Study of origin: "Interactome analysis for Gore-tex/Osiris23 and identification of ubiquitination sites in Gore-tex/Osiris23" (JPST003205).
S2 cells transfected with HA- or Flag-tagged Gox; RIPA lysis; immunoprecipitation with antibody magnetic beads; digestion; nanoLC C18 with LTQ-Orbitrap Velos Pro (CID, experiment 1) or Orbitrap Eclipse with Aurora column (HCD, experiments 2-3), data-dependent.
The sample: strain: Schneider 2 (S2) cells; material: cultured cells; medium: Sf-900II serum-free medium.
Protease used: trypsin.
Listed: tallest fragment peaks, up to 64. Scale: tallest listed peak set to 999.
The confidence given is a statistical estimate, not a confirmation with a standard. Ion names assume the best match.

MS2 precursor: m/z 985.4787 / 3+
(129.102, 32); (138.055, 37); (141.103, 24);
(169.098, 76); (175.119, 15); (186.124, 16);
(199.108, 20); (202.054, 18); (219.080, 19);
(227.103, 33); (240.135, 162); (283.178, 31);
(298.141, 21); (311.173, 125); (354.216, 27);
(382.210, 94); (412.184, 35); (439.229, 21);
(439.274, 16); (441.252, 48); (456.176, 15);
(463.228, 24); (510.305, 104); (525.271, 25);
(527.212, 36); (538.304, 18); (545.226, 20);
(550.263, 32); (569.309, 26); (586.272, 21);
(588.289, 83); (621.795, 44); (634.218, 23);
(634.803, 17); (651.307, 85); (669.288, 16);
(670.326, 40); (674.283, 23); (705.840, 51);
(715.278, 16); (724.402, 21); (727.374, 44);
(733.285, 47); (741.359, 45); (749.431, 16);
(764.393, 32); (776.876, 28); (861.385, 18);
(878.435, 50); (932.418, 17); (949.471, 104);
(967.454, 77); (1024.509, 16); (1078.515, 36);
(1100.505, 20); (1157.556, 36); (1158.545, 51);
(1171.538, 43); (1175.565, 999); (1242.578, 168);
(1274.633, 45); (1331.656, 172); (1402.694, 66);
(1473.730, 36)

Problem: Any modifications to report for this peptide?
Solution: Yes. Modification list: oxidation on M2.

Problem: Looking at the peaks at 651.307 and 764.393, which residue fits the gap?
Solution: The residue mass of leucine or isoleucine (L/I) is 113.084, which matches the gap of 113.086.

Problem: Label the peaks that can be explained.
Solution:
y1	175.119
y5	463.228
y6	550.263
y7	651.307
y8	764.393
y9	878.435
y10	949.471
y11	1078.515
y12	1175.565
y12^2	588.289
y13	1274.633
y14	1331.656
y15	1402.694
y16	1473.730
b2	219.080
b7	634.218
b8	733.285
b9	861.385
b12	1100.505
b13	1171.538
b13^2	586.272
b14	1242.578
b14^2	621.795
b15^2	670.326
b16^2	705.840
b17^2	741.359
b18^2	776.876
y12-18	1157.556
y12-17	1158.545
b8-64	669.288
b8-18	715.278
int PA-28	141.103
int PA	169.098
int PE-28	199.108
int PE	227.103
int PAA	240.135
int PEA	298.141
int PAAA	311.173
int PAAAA	382.210
int PEAN	412.184
int PAAAAG	439.229
int PEANI	525.271

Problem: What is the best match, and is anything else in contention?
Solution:
* AM(ox)DGGADVKPAAAAPAAAAGVPEANITSGGSSR | 0.99